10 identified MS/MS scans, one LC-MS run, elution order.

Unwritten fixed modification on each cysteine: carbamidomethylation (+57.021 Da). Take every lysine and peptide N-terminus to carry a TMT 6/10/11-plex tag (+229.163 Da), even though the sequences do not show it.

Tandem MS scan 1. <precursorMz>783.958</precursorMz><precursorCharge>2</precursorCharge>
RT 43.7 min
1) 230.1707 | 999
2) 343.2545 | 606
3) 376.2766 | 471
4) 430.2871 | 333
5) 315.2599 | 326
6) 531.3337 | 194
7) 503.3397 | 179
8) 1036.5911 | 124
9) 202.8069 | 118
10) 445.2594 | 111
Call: LSTPVTFTDK [0.90]
Species: Danio rerio | Precursor neutral mass: 1565.901 Da | Residues whose order the peaks leave open: P4-D9
Peak annotations: 230.1707 -> cleaved tag, 315.2599 -> a1+, 343.2545 -> b1+, 376.2766 -> y1+, 430.2871 -> b2+, 503.3397 -> a3+, 531.3337 -> b3+, 1036.5911 -> y7+

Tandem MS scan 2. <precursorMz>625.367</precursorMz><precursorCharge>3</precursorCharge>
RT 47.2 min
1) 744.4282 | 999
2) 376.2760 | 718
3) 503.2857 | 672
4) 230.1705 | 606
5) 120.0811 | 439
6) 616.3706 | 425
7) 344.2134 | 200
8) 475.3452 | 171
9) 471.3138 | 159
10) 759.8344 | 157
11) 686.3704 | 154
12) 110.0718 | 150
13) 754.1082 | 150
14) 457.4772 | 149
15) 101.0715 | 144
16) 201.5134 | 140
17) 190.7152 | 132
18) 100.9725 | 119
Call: CLLQIQAASGQVK [0.90]
Species: Danio rerio | Precursor neutral mass: 1873.079 Da | Residues whose order the peaks leave open: C1-L2, I5-Q11
Peak annotations: 101.0715 -> imm(Q), 230.1705 -> cleaved tag, 376.2760 -> y1+, 475.3452 -> y2+, 503.2857 -> b2+, 616.3706 -> b3+, 744.4282 -> b4+

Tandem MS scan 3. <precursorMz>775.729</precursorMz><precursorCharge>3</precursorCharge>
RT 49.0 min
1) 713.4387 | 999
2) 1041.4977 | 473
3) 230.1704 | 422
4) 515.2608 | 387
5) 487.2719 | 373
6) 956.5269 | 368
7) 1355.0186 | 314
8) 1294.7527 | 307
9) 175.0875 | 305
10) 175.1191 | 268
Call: EQIIQDLSQPGISGDNPER [0.90]
Species: Danio rerio | Precursor neutral mass: 2324.165 Da | Residues whose order the peaks leave open: E1-Q2, Q5-D6, L7-Q9, P10-D15, N16-E18
Peak annotations: 175.1191 -> y1+, 230.1704 -> cleaved tag, 487.2719 -> b2+, 515.2608 -> y4+, 713.4387 -> b4+, 956.5269 -> b6+, 1041.4977 -> y10+

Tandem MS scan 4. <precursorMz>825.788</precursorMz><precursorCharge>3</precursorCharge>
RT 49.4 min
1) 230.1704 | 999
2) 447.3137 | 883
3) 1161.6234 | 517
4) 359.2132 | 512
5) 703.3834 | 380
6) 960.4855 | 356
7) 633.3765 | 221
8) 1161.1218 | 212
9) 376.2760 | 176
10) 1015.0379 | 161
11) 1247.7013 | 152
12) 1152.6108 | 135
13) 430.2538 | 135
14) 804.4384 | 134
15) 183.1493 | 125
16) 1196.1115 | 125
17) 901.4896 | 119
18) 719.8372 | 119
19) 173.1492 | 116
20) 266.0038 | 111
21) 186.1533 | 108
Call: EATTAEQLRPLFQQADAK [0.90]
Species: Danio rerio | Precursor neutral mass: 2474.342 Da | Residues whose order the peaks leave open: T3-A5, E6-Q7, L8-Q14, A15-D16
Peak annotations: 230.1704 -> cleaved tag, 359.2132 -> b1+, 376.2760 -> y1+, 430.2538 -> b2+, 447.3137 -> y2+, 633.3765 -> y4+, 703.3834 -> b5+, 960.4855 -> b7+, 1015.0379 -> b16++

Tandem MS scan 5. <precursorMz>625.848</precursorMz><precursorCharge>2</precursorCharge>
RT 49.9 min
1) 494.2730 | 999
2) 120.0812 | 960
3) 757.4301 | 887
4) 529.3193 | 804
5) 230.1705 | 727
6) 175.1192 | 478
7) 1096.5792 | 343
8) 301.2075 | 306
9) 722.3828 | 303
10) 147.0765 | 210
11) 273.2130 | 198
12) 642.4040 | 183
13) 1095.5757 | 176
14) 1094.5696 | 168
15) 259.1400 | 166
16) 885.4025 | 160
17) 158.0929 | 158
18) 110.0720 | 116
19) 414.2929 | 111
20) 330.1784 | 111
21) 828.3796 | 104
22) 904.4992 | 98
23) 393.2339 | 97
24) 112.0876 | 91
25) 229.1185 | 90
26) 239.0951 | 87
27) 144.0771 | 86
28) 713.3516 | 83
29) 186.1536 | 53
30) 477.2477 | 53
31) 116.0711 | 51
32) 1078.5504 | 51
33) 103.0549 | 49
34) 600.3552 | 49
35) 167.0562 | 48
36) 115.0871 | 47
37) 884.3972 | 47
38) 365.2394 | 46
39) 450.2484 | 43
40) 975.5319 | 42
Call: ALDIDFATR [0.99]
Species: Danio rerio | Precursor neutral mass: 1249.681 Da | Residues whose order the peaks leave open: none
Peak annotations: 112.0876 -> imm(R-NH3), 120.0812 -> imm(F), 158.0929 -> y1-NH3+, 175.1192 -> y1+, 229.1185 -> int LD, 230.1705 -> cleaved tag, 259.1400 -> y2-NH3+, 273.2130 -> a1+, 301.2075 -> b1+, 330.1784 -> y3-NH3+, 414.2929 -> b2+, 477.2477 -> y4-NH3+, 494.2730 -> y4+, 529.3193 -> b3+, 642.4040 -> b4+, 722.3828 -> y6+, 757.4301 -> b5+, 904.4992 -> b6+, 975.5319 -> b7+

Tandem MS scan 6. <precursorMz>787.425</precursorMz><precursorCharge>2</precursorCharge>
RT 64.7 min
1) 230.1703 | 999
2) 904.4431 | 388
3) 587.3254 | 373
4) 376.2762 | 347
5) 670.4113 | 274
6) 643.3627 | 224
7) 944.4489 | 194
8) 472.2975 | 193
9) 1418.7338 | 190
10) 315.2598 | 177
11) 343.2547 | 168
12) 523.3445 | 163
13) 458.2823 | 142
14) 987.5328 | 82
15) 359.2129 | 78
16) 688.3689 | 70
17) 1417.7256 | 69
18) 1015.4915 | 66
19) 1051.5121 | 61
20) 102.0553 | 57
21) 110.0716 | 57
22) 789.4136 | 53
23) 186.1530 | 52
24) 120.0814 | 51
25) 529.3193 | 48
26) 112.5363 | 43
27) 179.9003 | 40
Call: IEDTTDFFK [0.99]
Species: Danio rerio | Precursor neutral mass: 1572.835 Da | Residues whose order the peaks leave open: none
Peak annotations: 102.0553 -> imm(E), 120.0814 -> imm(F), 230.1703 -> cleaved tag, 315.2598 -> a1+, 343.2547 -> b1+, 376.2762 -> y1+, 472.2975 -> b2+, 523.3445 -> y2+, 587.3254 -> b3+, 670.4113 -> y3+, 688.3689 -> b4+, 789.4136 -> b5+, 904.4431 -> b6+, 987.5328 -> y6+, 1051.5121 -> b7+

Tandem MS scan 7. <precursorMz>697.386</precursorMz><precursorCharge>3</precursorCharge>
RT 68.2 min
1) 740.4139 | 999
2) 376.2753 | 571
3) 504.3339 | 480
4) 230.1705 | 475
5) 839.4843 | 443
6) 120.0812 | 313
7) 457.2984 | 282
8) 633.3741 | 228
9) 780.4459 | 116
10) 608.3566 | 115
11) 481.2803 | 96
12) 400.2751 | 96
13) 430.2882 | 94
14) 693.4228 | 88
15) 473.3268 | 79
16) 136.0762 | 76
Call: AVGPADVIETQFEGAK [0.99]
Species: Danio rerio | Precursor neutral mass: 2089.136 Da | Residues whose order the peaks leave open: A1-V2, P4-D6, I8-Q11, G14-A15
Peak annotations: 120.0812 -> imm(F), 230.1705 -> cleaved tag, 376.2753 -> y1+, 400.2751 -> b2+, 430.2882 -> y2-NH3+, 457.2984 -> b3+, 504.3339 -> y3+, 633.3741 -> y4+, 740.4139 -> b6+, 780.4459 -> y5+, 839.4843 -> b7+

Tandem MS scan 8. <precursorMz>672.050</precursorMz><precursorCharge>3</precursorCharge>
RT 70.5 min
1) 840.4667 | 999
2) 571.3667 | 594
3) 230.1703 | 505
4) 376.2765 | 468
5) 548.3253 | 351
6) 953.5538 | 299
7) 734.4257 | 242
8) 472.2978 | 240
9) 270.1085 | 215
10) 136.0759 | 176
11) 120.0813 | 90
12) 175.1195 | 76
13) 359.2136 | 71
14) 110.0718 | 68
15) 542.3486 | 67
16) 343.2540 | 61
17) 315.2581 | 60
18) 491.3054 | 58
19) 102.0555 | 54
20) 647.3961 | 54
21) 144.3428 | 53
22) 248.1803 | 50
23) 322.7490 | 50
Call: EIVPGDIVEVSVGDK [0.99]
Precursor neutral mass: 2013.128 Da | Residues whose order the peaks leave open: P4-D6, V8-V10
Peak annotations: 102.0555 -> imm(E), 230.1703 -> cleaved tag, 270.1085 -> int PGD, 359.2136 -> b1+, 376.2765 -> y1+, 472.2978 -> b2+, 491.3054 -> y2+, 548.3253 -> y3+, 571.3667 -> b3+, 647.3961 -> y4+, 734.4257 -> y5+, 840.4667 -> b6+, 953.5538 -> b7+

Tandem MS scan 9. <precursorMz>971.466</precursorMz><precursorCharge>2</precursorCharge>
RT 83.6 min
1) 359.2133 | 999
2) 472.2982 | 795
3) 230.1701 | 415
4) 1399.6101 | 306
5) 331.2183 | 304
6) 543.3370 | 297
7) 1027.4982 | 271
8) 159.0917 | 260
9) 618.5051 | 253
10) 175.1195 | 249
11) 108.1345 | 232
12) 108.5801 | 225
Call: ELAPCDENWFYIR [0.90]
Species: Danio rerio | Precursor neutral mass: 1940.917 Da | Residues whose order the peaks leave open: P4-D6, E7-I12
Peak annotations: 159.0917 -> imm(W), 175.1195 -> y1+, 230.1701 -> cleaved tag, 331.2183 -> a1+, 359.2133 -> b1+, 472.2982 -> b2+, 543.3370 -> b3+, 1027.4982 -> y7+, 1399.6101 -> y10+

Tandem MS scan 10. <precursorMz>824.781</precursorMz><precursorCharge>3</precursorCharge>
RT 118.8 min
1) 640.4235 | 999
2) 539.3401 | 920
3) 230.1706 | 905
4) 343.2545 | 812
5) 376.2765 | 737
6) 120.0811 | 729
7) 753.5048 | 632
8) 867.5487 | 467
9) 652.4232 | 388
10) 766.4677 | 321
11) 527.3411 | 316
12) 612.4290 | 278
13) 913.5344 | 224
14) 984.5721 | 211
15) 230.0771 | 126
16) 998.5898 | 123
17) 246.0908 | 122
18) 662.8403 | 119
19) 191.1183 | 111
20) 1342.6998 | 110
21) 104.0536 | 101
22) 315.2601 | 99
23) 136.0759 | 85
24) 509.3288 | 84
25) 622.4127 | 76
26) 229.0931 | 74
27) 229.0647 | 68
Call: LPSLINMNNDFAFNLYK [0.99]
Species: Danio rerio | Precursor neutral mass: 2471.321 Da | Residues whose order the peaks leave open: P2-S3, N8-F11
Peak annotations: 104.0536 -> imm(M), 120.0811 -> imm(F), 136.0759 -> imm(Y), 229.0931 -> int NN, 230.0771 -> int ND, 230.1706 -> cleaved tag, 246.0908 -> int NM, 315.2601 -> a1+, 343.2545 -> b1+, 376.2765 -> y1+, 509.3288 -> b3-H2O+, 527.3411 -> b3+, 539.3401 -> y2+, 612.4290 -> a4+, 622.4127 -> b4-H2O+, 640.4235 -> b4+, 652.4232 -> y3+, 753.5048 -> b5+, 766.4677 -> y4+, 867.5487 -> b6+, 913.5344 -> y5+, 984.5721 -> y6+, 998.5898 -> b7+, 1342.6998 -> y9-H2O+

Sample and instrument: The specimen is from Danio rerio. The sample: material: liver; time: 21 days exposure. Proteolysis was carried out with trypsin. Note that the instrument was Q Exactive.